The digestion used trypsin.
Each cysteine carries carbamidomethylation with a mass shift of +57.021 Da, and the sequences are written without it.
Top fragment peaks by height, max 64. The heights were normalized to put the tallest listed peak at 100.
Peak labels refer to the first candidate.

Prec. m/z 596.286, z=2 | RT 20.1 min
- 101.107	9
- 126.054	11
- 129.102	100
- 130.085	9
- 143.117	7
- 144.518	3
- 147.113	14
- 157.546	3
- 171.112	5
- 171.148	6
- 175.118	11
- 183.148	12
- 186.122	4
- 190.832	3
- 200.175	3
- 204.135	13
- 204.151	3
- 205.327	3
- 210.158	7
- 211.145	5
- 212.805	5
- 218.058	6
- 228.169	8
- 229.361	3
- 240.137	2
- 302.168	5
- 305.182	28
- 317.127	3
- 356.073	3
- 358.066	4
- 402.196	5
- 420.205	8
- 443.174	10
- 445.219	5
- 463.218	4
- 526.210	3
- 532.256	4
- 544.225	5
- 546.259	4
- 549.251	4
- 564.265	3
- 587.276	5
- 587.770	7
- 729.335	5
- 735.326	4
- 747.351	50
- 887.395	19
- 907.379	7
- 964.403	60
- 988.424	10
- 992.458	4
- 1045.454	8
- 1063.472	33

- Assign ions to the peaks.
  101.107 a1 | 129.102 y1-H2O | 130.085 y1-NH3 | 147.113 y1 | 186.122 y2-H2O | 200.175 a2 | 204.135 y2 | 210.158 b2-H2O | 211.145 b2-NH3 | 218.058 GC internal | 228.169 b2 | 305.182 y3 | 317.127 VGC internal | 402.196 y4-H2O | 420.205 y4 | 443.174 PTED internal | 445.219 b4 | 544.225 PTEDT internal | 549.251 y5 | 587.276 parent-H2O(2+) | 587.770 parent-NH3(2+) | 729.335 y7-H2O | 747.351 y7 | 887.395 b8 | 907.379 y8 | 964.403 y9 | 988.424 b9 | 1045.454 b10 | 1063.472 y10

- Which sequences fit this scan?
  KVGCPTEDTGK (high)

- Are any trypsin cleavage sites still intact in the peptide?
  1 altogether: after K1.

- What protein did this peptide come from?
  Bile salt-activated lipase (Cel, Q64285), residues 263 to 273.